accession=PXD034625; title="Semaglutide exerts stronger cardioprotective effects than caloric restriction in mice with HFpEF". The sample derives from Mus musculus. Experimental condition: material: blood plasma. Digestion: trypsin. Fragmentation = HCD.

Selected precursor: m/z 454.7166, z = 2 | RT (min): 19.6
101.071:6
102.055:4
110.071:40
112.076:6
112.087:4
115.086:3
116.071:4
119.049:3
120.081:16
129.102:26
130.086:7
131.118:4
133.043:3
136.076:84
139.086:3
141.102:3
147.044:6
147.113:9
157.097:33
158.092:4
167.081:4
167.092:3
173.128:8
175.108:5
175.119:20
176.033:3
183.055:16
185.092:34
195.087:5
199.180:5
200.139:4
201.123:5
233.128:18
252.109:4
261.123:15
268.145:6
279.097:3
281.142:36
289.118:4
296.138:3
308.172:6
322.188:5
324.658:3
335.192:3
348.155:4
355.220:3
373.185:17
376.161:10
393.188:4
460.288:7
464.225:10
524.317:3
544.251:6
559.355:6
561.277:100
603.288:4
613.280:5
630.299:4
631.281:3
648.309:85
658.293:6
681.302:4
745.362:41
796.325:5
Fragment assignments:
Imm-R-NH3: 112.09
Imm-Y: 136.08
int PS-CO: 157.10
y1-NH3+: 158.09
int PS-H2O: 167.08
y1+: 175.12
int PS: 185.09
a2+: 233.13
b2+: 261.12
y4++: 281.14
y5++: 324.66
b3+: 348.16
y6++: 373.19
y2-NH3+: 376.16
y2+: 393.19
y3+: 464.23
y4-NH3+: 544.25
y4+: 561.28
y5-H2O+: 630.30
y5-NH3+: 631.28
y5+: 648.31
y6+: 745.36
Call: YPSPAW[+31.9898]R - 0.90
PTMs: dioxidation on W6
Elemental formula: C42H57N11O12
Mass error: -0.2 ppm
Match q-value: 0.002
Measured neutral mass: 907.419 Da